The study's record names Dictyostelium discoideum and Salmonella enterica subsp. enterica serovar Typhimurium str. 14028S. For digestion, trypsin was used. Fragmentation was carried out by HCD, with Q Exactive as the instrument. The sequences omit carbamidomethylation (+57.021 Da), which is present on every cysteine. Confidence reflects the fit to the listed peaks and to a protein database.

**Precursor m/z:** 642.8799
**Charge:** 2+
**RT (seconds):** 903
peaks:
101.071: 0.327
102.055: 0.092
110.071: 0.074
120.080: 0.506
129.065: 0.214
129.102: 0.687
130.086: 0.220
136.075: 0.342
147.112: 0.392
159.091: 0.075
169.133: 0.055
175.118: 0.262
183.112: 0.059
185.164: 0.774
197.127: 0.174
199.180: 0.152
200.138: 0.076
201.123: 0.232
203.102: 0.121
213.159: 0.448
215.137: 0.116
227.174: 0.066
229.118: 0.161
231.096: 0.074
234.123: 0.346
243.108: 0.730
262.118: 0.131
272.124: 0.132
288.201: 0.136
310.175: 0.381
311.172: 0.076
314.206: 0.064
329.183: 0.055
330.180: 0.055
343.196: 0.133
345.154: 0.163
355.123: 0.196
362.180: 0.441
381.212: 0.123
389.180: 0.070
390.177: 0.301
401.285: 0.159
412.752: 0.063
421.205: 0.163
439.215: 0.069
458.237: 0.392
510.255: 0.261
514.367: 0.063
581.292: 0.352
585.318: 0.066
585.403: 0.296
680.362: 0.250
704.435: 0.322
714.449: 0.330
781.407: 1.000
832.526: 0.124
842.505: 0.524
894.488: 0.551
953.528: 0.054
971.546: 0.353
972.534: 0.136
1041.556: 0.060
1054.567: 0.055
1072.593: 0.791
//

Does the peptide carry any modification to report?
None to report.

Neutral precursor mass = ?
1283.745 Da, from (m/z − 1.00728) × 2.

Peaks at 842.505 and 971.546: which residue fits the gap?
The spacing comes out at 129.041. That corresponds to glutamate (E), residue mass 129.043.

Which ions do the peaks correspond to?
1072.593 → y9+
185.164 → a2+
842.505 → y7+
213.159 → b2+
971.546 → y8+
714.449 → y6+
101.071 → imm Q
585.403 → y5+
175.118 → y1+
401.285 → y3+
288.201 → y2+
102.055 → imm E
314.206 → b3+
412.752 → y7-H2O++
514.367 → y4+
953.528 → y8-H2O+

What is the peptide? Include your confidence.
VLTEQEALLLR
Confidence: 99%

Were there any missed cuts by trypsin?
No site was missed.

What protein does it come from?
Major vault protein alpha (mvpA, P34118, Dictyostelium discoideum), residues 326 to 336.

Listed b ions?
b2 and b3.

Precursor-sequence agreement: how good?
The m/z calculates to 642.8797, so the error is +0.3 ppm.